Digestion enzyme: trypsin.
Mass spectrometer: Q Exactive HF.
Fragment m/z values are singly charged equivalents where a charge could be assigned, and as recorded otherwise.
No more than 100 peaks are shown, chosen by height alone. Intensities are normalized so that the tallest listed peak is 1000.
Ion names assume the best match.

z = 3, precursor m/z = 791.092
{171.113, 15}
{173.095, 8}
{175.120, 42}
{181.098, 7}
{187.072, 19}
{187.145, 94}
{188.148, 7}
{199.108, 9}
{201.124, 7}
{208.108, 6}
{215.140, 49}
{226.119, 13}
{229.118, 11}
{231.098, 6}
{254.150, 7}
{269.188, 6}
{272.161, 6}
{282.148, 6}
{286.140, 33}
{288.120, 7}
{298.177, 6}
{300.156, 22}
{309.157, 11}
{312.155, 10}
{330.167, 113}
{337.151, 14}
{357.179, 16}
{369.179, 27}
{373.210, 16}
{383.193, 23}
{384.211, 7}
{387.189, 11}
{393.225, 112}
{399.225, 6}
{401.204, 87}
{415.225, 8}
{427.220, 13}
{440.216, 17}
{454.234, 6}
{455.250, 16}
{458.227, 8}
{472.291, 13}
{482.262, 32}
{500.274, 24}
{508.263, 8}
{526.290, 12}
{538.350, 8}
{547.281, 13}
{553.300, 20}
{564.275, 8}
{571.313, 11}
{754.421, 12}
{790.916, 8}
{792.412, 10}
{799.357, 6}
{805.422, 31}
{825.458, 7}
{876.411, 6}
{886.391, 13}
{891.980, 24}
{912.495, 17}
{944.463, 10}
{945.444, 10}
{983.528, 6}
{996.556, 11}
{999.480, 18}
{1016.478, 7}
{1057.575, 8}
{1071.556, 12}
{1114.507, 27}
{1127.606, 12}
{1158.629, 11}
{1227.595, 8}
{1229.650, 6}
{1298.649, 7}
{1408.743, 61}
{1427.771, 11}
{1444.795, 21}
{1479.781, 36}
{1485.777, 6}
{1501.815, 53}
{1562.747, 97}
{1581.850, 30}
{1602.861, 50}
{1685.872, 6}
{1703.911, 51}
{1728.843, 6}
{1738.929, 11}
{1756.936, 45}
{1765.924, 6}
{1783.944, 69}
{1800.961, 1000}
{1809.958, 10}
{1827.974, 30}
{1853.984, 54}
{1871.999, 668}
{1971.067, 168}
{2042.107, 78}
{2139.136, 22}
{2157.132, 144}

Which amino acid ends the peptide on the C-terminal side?
Arginine (R)

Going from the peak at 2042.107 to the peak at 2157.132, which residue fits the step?
The residue mass of aspartate (D) is 115.027, which matches the gap of 115.025.

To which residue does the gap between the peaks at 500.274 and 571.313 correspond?
The distance between the peaks is 71.039, which fits the residue mass of alanine (A), 71.037.

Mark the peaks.
y(1) +R	175.120
y(3) +AF	393.225
y(7)	805.422
y(13)	1444.795
y(14) +G	1501.815
y(15) +T	1602.861
y(16) +T	1703.911
y(17) +P	1800.961
y(18) +A	1871.999
y(19) +V	1971.067
y(20) +A	2042.107
y(21) +D	2157.132
b(2) +TL	215.140
b(3) +D	330.167
b(4) +A	401.204
b(5) +V	500.274
b(6) +A	571.313
y(9)-17	1057.575
y(10)-17	1158.629
y(13)-17	1427.771
y(17)-17	1783.944
y(17)-18^2	891.980
y(18)-18	1853.984
y(21)-18	2139.136
b(3)-18	312.155
b(4)-18	383.193
b(5)-18	482.262
b(6)-18	553.300
a(2)	187.145
a(4)	373.210
int. AV	171.113
int. PT-18	181.098
int. DA	187.072
int. PT	199.108
int. SL	201.124
int. LD	229.118
int. DAV	286.140
int. PSL	298.177
int. LDA	300.156
int. DAVA	357.179
int. SLDA	387.189
int. LDAV	399.225
int. PTTGP	454.234
a(2) M+1	188.148

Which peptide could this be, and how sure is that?
- TLDAVAPTTGPTATIRPSLDAFR [99%]

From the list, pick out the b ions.
b2, b3, b4, b5 and b6.

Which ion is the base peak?
m/z 1800.961 is labelled y(17), which refers to the last 17 residues (PTTGPTATIRPSLDAFR), charge 1+.

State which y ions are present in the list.
y1, y3, y7, y13, y14, y15, y16, y17, y18, y19, y20 and y21.